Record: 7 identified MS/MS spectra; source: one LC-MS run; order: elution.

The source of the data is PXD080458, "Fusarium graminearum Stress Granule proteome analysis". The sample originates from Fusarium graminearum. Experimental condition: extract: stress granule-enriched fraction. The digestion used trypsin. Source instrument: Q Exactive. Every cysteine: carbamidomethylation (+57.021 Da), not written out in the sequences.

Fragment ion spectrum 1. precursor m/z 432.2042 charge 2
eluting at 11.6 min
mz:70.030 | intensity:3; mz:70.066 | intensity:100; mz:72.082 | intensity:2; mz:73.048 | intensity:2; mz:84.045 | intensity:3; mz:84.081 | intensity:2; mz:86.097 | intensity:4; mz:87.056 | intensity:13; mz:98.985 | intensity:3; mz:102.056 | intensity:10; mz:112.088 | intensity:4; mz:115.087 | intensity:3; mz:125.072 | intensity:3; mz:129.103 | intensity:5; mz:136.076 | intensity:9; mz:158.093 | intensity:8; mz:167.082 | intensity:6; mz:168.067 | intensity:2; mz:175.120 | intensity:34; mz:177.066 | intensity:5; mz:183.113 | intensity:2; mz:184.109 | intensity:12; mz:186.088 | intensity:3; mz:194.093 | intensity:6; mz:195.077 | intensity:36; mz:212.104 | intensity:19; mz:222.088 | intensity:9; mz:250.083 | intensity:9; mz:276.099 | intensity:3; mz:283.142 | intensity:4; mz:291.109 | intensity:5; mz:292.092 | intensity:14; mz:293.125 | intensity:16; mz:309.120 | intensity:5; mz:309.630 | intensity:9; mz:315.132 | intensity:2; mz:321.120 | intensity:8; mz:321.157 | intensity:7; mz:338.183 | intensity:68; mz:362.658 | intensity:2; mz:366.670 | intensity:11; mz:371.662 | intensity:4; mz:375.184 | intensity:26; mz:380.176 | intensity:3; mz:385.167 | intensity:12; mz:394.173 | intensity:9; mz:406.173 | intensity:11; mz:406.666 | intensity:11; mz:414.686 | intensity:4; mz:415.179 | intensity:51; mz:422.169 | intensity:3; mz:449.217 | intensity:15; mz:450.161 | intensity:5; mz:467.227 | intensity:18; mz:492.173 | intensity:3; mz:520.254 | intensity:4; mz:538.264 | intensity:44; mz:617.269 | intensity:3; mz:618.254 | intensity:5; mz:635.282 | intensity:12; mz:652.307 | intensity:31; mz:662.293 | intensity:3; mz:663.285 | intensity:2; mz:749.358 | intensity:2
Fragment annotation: imm. P at 70.066, imm. E-H2O at 84.045, a(1) at 87.056, imm. E at 102.056, imm. R-NH3 at 112.088, imm. Y at 136.076, y(1)-NH3 at 158.093, y(1) at 175.120, a(2) at 184.109, int NA at 186.088, b(2)-H2O at 194.093, b(2)-NH3 at 195.077, b(2) at 212.104, int PNA at 283.142, b(3)-NH3 at 309.120, int NAE at 315.132, y(2)-NH3 at 321.157, y(2) at 338.183, y(6)-NH3²⁺ at 366.670, y(6)²⁺ at 375.184, y(3)-H2O at 449.217, y(3) at 467.227, y(4)-H2O at 520.254, y(4) at 538.264, y(5)-NH3 at 635.282, y(5) at 652.307, y(6) at 749.358
Proposed peptide: NPNAEYR (prob. 99%)
Mods: none; Elemental formula: C36H54N12O13; Calculated monoisotopic mass: 862.3933 Da; Bonds covered: 6 of 6; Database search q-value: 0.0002; Order not fixed by the main ion series: none

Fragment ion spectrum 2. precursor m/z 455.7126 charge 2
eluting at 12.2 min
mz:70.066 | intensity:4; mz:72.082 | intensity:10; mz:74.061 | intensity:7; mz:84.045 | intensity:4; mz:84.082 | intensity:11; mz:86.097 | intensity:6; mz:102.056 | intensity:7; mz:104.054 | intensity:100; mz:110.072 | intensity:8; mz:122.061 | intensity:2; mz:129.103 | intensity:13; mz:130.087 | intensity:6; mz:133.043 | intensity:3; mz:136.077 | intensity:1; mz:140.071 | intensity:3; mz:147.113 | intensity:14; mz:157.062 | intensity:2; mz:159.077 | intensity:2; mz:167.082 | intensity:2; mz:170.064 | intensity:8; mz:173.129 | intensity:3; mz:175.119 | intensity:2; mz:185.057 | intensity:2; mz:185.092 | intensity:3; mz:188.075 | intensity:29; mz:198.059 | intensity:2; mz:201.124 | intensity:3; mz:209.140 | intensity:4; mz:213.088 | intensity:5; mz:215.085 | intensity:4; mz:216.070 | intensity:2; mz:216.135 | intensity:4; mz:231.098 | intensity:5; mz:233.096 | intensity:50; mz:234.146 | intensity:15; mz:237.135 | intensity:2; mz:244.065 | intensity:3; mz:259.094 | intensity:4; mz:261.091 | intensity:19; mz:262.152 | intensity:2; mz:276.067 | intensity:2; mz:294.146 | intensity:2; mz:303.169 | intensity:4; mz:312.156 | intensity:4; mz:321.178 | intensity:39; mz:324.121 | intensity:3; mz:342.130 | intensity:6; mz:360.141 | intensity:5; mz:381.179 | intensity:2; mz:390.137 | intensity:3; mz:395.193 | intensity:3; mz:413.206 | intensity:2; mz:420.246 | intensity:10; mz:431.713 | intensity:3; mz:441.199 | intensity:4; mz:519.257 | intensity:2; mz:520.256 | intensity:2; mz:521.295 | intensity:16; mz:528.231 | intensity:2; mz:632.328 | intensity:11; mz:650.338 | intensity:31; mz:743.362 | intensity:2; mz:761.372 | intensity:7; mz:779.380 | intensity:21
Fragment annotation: imm. V at 72.082, imm. T at 74.061, imm. E-H2O at 84.045, imm. K-NH3 at 84.082, imm. E at 102.056, imm. M at 104.054, y(1)-H2O at 129.103, y(1)-NH3 at 130.087, y(1) at 147.113, int TV-CO at 173.129, int TV at 201.124, int ET-H2O at 213.088, y(2)-H2O at 216.135, int ET at 231.098, a(2) at 233.096, y(2) at 234.146, int EE at 259.094, b(2) at 261.091, y(3)-H2O at 303.169, y(3) at 321.178, int EET-H2O at 342.130, int EET at 360.141, b(3) at 390.137, y(4) at 420.246, y(5) at 521.295, y(6)-H2O at 632.328, y(6) at 650.338, y(7)-H2O at 761.372, y(7) at 779.380
Proposed peptide: MEETVSSK (prob. 99%)
Mods: none; Elemental formula: C36H63N9O16S; Calculated monoisotopic mass: 909.4113 Da; Bonds covered: 7 of 7; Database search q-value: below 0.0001; Order not fixed by the main ion series: none

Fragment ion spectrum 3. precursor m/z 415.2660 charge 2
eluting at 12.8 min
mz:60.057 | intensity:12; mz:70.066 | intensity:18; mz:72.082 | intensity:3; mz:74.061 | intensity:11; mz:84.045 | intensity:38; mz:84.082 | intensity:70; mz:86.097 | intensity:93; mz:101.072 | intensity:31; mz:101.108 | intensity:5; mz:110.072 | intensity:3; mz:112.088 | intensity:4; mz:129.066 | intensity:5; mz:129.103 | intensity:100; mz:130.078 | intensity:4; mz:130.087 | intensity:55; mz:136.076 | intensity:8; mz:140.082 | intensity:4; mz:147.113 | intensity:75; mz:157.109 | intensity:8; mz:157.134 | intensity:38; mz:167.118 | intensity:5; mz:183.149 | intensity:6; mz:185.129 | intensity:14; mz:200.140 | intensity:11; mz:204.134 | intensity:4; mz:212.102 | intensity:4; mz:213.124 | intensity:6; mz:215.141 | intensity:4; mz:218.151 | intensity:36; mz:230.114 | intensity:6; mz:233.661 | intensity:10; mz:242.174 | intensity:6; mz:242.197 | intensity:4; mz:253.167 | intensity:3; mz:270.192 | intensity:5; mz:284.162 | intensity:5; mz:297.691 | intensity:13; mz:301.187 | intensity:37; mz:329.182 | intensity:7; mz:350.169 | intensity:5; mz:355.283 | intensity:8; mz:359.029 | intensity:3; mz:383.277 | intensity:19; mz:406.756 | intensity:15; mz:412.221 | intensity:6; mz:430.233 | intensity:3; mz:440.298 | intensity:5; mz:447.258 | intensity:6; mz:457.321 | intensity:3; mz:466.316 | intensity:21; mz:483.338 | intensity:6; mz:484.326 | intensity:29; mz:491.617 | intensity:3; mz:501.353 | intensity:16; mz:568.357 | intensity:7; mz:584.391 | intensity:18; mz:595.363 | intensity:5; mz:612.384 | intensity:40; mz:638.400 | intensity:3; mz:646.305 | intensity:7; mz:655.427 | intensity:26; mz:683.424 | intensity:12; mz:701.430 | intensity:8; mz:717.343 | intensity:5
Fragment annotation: imm. T at 74.061, imm. Q-NH3 at 84.045, imm. K-NH3 at 84.082, imm. L/I at 86.097, imm. Q at 101.072, imm. K at 101.108, imm. R-NH3 at 112.088, y(1)-H2O at 129.103, y(1)-NH3 at 130.087, y(1) at 147.113, y(2)-H2O at 200.140, int TQ-H2O at 212.102, int IT at 215.141, y(2) at 218.151, int TQ at 230.114, b(4)-H2O²⁺ at 233.661, a(2) at 242.197, b(2)-NH3 at 253.167, b(2) at 270.192, b(5)-H2O²⁺ at 297.691, y(3)-NH3 at 329.182, a(3) at 355.283, b(3) at 383.277, p-NH3²⁺ at 406.756, y(4)-NH3 at 430.233, y(4) at 447.258, b(4)-H2O at 466.316, b(4) at 484.326, a(5) at 584.391, b(5)-NH3 at 595.363, b(5) at 612.384, a(6) at 655.427, b(6) at 683.424
Proposed peptide: RLITQAK (prob. 99%)
Mods: none; Elemental formula: C36H68N12O10; Calculated monoisotopic mass: 828.5181 Da; Bonds covered: 5 of 6; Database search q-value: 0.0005; Order not fixed by the main ion series: R1-L2

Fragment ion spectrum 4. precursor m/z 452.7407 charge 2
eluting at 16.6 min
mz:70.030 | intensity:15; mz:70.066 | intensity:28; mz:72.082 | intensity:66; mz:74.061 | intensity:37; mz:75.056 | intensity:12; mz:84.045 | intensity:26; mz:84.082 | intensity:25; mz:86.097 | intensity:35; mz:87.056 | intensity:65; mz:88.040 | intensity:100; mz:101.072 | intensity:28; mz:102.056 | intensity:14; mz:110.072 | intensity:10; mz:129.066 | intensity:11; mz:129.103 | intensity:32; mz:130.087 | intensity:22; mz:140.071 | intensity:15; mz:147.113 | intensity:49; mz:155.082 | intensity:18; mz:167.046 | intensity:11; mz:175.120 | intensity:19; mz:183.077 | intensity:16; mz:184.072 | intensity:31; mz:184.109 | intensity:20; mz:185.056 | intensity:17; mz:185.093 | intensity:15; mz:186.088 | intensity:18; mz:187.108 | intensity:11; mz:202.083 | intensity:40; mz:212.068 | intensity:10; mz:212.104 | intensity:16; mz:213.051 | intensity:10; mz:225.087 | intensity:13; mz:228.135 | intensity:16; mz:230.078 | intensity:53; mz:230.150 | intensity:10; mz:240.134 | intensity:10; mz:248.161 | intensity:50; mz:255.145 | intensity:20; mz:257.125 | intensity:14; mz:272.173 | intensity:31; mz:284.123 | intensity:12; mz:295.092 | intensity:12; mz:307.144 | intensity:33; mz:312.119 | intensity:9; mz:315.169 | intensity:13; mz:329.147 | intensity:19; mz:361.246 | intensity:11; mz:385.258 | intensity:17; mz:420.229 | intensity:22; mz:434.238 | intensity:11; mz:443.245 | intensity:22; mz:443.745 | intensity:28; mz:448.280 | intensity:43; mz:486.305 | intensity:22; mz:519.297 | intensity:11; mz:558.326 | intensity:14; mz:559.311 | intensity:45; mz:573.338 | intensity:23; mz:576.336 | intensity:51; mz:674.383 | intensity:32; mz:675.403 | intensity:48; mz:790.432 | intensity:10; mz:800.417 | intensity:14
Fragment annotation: imm. V at 72.082, imm. T at 74.061, imm. Q-NH3 at 84.045, imm. K-NH3 at 84.082, imm. L/I at 86.097, a(1) at 87.056, imm. D at 88.040, imm. Q at 101.072, y(1)-H2O at 129.103, y(1)-NH3 at 130.087, y(1) at 147.113, a(2) at 202.083, b(2)-H2O at 212.068, b(2)-NH3 at 213.051, int VQ at 228.135, b(2) at 230.078, y(2)-H2O at 230.150, y(2) at 248.161, b(3)-NH3 at 312.119, int VQS at 315.169, b(3) at 329.147, y(3) at 361.246, y(4) at 448.280, y(5)-H2O at 558.326, y(5)-NH3 at 559.311, y(5) at 576.336, y(6) at 675.403, y(7) at 790.432
Proposed peptide: NDVQSITK (prob. 99%)
Mods: none; Elemental formula: C37H65N11O15; Calculated monoisotopic mass: 903.4662 Da; Bonds covered: 7 of 7; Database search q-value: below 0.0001; Order not fixed by the main ion series: none

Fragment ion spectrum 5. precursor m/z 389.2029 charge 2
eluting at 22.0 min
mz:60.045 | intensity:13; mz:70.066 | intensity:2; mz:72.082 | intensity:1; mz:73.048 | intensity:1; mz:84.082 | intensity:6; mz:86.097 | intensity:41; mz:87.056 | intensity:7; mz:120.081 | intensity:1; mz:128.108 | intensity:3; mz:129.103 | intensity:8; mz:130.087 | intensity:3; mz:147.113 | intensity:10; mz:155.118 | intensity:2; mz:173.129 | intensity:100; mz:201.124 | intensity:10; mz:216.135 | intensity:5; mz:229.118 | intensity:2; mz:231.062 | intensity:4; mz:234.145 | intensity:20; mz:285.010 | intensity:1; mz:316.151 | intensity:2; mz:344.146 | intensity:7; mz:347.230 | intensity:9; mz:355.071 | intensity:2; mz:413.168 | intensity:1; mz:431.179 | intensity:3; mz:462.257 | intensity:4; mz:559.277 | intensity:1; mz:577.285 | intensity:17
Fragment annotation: a(1) at 60.045, imm. K-NH3 at 84.082, imm. L/I at 86.097, y(1)-H2O at 129.103, y(1)-NH3 at 130.087, y(1) at 147.113, a(2) at 173.129, b(2) at 201.124, y(2)-H2O at 216.135, int LD at 229.118, int DD at 231.062, y(2) at 234.145, b(3) at 316.151, int LDD at 344.146, y(3) at 347.230, b(4)-H2O at 413.168, b(4) at 431.179, y(4) at 462.257, y(5)-H2O at 559.277, y(5) at 577.285
Proposed peptide: SLDDLSK (prob. 99%)
Mods: none; Elemental formula: C32H56N8O14; Calculated monoisotopic mass: 776.3916 Da; Bonds covered: 5 of 6; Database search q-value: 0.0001; Order not fixed by the main ion series: S1-L2

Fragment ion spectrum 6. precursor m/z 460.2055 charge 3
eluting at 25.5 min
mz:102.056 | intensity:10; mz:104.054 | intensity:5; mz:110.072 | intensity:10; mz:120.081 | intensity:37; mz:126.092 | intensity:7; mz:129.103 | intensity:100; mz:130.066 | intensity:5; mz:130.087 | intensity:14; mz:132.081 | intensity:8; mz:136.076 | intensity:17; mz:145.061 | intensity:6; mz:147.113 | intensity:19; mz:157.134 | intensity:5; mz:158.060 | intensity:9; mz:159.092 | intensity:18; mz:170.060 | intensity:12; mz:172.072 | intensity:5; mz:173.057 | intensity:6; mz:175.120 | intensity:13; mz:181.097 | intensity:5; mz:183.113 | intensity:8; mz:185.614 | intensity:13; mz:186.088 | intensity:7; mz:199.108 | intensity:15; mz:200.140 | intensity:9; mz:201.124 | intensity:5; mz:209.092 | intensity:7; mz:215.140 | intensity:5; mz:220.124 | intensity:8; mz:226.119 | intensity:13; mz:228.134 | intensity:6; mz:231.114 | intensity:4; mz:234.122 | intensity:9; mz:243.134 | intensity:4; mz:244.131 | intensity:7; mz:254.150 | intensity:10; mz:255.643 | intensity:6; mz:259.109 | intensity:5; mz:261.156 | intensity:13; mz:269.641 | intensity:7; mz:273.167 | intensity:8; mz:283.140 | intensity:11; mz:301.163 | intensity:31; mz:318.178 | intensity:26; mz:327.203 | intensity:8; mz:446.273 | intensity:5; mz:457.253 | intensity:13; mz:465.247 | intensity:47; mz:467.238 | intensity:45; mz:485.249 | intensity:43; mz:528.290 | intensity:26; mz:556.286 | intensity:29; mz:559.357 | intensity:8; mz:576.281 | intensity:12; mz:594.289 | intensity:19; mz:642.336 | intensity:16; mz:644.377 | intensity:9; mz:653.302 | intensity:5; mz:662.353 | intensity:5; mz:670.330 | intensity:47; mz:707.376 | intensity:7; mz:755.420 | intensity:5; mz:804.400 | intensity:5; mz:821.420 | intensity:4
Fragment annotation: imm. M at 104.054, imm. H at 110.072, imm. F at 120.081, y(1)-H2O at 129.103, y(1)-NH3 at 130.087, a(2) at 145.061, y(1) at 147.113, b(2) at 173.057, y(7) at 804.400
Proposed peptide: DGGVMDSHAQFSK (prob. 90%)
Mods: none; Elemental formula: C57H87N17O21S; Calculated monoisotopic mass: 1377.5983 Da; Bonds covered: 3 of 12; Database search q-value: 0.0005; Order not fixed by the main ion series: D1-G2, G3-D6, S7-S12

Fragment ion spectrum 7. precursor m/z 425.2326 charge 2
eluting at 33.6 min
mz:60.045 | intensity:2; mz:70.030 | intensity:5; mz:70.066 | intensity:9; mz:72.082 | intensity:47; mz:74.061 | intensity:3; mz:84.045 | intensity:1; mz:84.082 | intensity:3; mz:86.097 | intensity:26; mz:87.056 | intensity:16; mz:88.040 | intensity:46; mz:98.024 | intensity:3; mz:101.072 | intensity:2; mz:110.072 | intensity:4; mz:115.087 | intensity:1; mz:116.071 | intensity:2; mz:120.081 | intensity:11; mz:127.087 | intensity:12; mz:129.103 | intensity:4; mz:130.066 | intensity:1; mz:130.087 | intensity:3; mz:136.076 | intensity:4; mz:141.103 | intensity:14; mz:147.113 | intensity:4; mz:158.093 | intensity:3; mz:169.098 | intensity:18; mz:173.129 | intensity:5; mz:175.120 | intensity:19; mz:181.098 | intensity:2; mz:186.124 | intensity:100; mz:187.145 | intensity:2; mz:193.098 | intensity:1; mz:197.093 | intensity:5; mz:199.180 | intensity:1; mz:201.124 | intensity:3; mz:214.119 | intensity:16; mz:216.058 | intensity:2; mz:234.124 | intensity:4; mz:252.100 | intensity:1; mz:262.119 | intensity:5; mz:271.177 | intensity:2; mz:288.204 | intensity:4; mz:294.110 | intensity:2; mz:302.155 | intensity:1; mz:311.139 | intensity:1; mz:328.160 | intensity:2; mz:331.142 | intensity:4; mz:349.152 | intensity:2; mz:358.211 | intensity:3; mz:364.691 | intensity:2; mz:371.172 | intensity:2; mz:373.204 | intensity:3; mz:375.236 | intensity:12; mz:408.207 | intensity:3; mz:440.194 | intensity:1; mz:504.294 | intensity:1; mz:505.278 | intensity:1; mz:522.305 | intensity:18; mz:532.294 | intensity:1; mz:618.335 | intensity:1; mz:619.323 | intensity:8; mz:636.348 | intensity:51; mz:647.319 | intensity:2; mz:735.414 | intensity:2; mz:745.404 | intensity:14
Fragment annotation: imm. S at 60.045, imm. V at 72.082, imm. L/I at 86.097, a(1) at 87.056, imm. F at 120.081, y(1)-NH3 at 158.093, int SI-CO at 173.129, y(1) at 175.120, a(2) at 186.124, b(2)-NH3 at 197.093, int SI at 201.124, b(2) at 214.119, int NF-CO at 234.124, int NF at 262.119, y(2)-NH3 at 271.177, y(2) at 288.204, b(3)-NH3 at 311.139, b(3) at 328.160, int NFS-H2O at 331.142, int NFS at 349.152, y(3)-NH3 at 358.211, y(3) at 375.236, y(4)-H2O at 504.294, y(4)-NH3 at 505.278, y(4) at 522.305, y(5)-H2O at 618.335, y(5)-NH3 at 619.323, y(5) at 636.348, y(6) at 735.414
Proposed peptide: NVNFSIR (prob. 99%)
Mods: none; Elemental formula: C37H60N12O11; Calculated monoisotopic mass: 848.4505 Da; Bonds covered: 6 of 6; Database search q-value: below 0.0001; Order not fixed by the main ion series: none